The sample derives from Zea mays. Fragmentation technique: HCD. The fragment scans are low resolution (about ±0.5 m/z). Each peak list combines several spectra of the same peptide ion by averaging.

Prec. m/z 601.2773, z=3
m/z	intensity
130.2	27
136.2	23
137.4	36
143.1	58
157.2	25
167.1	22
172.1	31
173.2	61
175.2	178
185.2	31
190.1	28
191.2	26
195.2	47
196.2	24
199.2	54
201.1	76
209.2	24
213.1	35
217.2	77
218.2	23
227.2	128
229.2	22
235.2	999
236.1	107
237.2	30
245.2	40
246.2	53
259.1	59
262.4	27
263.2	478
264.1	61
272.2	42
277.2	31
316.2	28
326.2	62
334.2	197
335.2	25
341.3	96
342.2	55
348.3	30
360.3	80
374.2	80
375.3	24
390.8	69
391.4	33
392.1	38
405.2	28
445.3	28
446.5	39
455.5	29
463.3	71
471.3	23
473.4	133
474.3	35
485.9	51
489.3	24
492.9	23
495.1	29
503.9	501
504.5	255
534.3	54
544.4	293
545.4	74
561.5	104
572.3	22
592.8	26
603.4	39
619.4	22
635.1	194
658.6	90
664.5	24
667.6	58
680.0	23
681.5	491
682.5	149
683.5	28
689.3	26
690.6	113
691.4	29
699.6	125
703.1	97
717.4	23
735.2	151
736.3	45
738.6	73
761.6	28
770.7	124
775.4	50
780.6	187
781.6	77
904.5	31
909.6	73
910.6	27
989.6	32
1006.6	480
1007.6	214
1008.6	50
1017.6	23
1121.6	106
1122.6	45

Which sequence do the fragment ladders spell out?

The 3+ precursor at m/z 601.2773 corresponds to a neutral mass of 1800.810 Da.

The y-ion series, read from the C-terminus, with a start of 19.018 (water plus a proton):
y1 175.2: +156.2 = R
y2 246.2: +71.0 = A
y3 360.3: +114.1 = N
y4 473.4: +113.1 = L/I
y5 544.4: +71.0 = A
y6 681.5: +137.1 = H
y7 780.6: +99.1 = V
y8 909.6: +129.0 = E
y9 1006.6: +97.0 = P
y10 1121.6: +115.0 = D
Whole peptide (MH+) minus the last y ion: 680.2 = a gap, left open

b ions in order from the N-terminus, measured from a proton (1.007):
b2 263.2: +262.2 = tentatively D + F, or D + M(+15.99), or M + M, or V + Y, order unknown
b3 334.2: +71.0 = A
b4 405.2: +71.0 = A
b5 534.3: +129.1 = E

The complement of y 1121.6 lies 146.9 from b 534.3: a gap consistent with F, or M(+15.99)

What the steps support is <gap 262.2>AAE<gap 146.9>DPEVHALNAR; they leave the rest open. Leu and Ile weigh the same, so both are written L.

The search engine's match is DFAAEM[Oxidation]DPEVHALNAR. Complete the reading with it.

262.2 Da is DF, whose residues add up to 262.095.
146.9 Da is M[Oxidation], whose residues add up to 147.035.
Its calculated mass is 1800.810 Da, and the precursor gives 1800.810.

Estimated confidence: confident
Peak labels: [(235.2, "a_2"), (503.9, "y_9^2+"), (681.5, "y_6"), (1006.6, "y_9"), (263.2, "b_2"), (544.4, "y_5"), (1007.6, "y_9 iso1"), (334.2, "b_3"), (635.1, "y_11^2+"), (780.6, "y_7"), (175.2, "y_1"), (735.2, "y_13^2+"), (682.5, "y_6 iso1"), (473.4, "y_4"), (699.6, "y_12^2+"), (770.7, "y_14^2+"), (690.6, "y_12-18^2+"), (1121.6, "y_10"), (561.5, "y_10^2+ or b_10^2+"), (341.3, "y_6^2+ or b_6^2+"), (360.3, "y_3"), (781.6, "y_7 iso1"), (545.4, "y_5 iso1"), (909.6, "y_8"), (534.3, "b_5"), (246.2, "y_2"), (1122.6, "y_10 iso1"), (245.2, "b_2-18"), (474.3, "y_4 iso1"), (405.2, "b_4"), (316.2, "b_3-18"), (910.6, "y_8 iso1"), (157.2, "y_1-18"), (664.5, "y_6-17"), (229.2, "y_2-17")]